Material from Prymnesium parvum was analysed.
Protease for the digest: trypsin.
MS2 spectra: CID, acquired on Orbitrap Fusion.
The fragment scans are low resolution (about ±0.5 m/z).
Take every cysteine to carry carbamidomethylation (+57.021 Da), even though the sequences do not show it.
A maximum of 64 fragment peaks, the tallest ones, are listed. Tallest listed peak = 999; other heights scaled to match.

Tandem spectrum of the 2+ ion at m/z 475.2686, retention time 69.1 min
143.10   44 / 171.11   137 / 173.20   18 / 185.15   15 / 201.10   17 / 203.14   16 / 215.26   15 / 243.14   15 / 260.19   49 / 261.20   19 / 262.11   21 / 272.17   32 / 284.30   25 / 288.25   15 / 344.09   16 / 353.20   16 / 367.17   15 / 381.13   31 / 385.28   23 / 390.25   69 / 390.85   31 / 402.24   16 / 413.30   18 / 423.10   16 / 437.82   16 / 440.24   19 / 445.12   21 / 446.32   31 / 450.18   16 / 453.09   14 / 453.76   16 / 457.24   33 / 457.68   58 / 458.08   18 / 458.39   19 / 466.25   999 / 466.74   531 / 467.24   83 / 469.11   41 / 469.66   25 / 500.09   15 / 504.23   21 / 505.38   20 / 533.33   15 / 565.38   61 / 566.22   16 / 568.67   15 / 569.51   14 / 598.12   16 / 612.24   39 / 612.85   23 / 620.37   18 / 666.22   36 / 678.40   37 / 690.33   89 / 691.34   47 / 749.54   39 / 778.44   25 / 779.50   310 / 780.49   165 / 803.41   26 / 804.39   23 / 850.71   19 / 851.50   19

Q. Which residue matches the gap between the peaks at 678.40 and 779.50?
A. The gap amounts to 101.10; the matching residue is threonine (T) at residue mass 101.05.

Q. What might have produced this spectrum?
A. VATLDGFVK - high

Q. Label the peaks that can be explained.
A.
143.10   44 [a2] / 171.11   137 [b2] / 173.20   18 [unknown] / 185.15   15 [unknown] / 201.10   17 [unknown] / 203.14   16 [unknown] / 215.26   15 [unknown] / 243.14   15 [unknown] / 260.19   49 [unknown] / 261.20   19 [unknown] / 262.11   21 [unknown] / 272.17   32 [b3] / 284.30   25 [unknown] / 288.25   15 [unknown] / 344.09   16 [unknown] / 353.20   16 [unknown] / 367.17   15 [unknown] / 381.13   31 [unknown] / 385.28   23 [b4] / 390.25   69 [y7(2+)] / 390.85   31 [unknown] / 402.24   16 [unknown] / 413.30   18 [unknown] / 423.10   16 [unknown] / 437.82   16 [unknown] / 440.24   19 [unknown] / 445.12   21 [unknown] / 446.32   31 [unknown] / 450.18   16 [unknown] / 453.09   14 [unknown] / 453.76   16 [unknown] / 457.24   33 [unknown] / 457.68   58 [unknown] / 458.08   18 [unknown] / 458.39   19 [unknown] / 466.25   999 [p-H2O(2+)] / 466.74   531 [unknown] / 467.24   83 [unknown] / 469.11   41 [unknown] / 469.66   25 [unknown] / 500.09   15 [unknown] / 504.23   21 [unknown] / 505.38   20 [unknown] / 533.33   15 [unknown] / 565.38   61 [y5] / 566.22   16 [y5 13C] / 568.67   15 [unknown] / 569.51   14 [unknown] / 598.12   16 [unknown] / 612.24   39 [unknown] / 612.85   23 [unknown] / 620.37   18 [unknown] / 666.22   36 [unknown] / 678.40   37 [y6] / 690.33   89 [unknown] / 691.34   47 [unknown] / 749.54   39 [unknown] / 778.44   25 [unknown] / 779.50   310 [y7] / 780.49   165 [y7 13C] / 803.41   26 [b8] / 804.39   23 [unknown] / 850.71   19 [unknown] / 851.50   19 [unknown]

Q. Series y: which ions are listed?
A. y5, y6 and y7.